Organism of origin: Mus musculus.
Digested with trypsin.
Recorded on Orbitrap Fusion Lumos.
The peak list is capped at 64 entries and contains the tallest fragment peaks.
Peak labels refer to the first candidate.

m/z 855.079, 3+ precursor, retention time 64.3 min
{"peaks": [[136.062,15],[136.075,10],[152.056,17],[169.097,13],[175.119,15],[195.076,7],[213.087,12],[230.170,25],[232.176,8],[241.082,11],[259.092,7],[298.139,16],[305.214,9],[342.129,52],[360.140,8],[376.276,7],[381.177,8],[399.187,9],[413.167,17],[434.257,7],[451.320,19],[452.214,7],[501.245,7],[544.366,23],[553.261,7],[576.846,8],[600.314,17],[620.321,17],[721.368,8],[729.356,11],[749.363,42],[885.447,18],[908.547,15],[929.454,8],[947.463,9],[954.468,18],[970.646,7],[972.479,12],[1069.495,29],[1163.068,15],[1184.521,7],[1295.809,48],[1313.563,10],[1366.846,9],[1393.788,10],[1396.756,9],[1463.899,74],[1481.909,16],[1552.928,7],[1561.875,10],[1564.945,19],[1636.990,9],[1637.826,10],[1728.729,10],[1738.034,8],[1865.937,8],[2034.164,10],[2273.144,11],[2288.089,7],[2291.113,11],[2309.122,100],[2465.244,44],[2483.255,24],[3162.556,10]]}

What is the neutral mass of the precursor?
The expression (m/z − 1.00728) × 3 evaluates to 2562.215 Da.

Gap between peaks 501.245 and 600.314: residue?
The match is valine (V): gap 99.069, residue mass 99.068.

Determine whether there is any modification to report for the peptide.
Yes. Modification entry: a TMTpro tag on the N-terminus, a TMTpro tag on K1 and phosphorylation on S10.

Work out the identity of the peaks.
y1 at 175.12 | y3 at 501.25 | y4 at 600.31 | y5 at 729.36 | y7 at 885.45 | b6²⁺ at 576.85 | b8 at 1396.76 | y8-H3PO4 at 954.47 | y9-H3PO4 at 1069.50 | y10-H3PO4 at 1184.52 | y11-H3PO4 at 1313.56 | y16-H3PO4 at 1728.73 | b11-H3PO4 at 1637.83 | b13-H3PO4 at 1865.94 | b16-H3PO4 at 2291.11 | Imm-Y at 136.08 | tag ion at 305.21

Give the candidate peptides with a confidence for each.
[TMTpro]-K[TMTpro]SGAAEEDDS[Phospho]GVEVYYR - almost certain

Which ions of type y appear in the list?
y1, y3, y4, y5 and y7.

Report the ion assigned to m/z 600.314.
The annotation at m/z 600.314 is y4, which stands for the last 4 residues (VYYR), charge 1+.

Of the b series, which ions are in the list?
b6 and b8.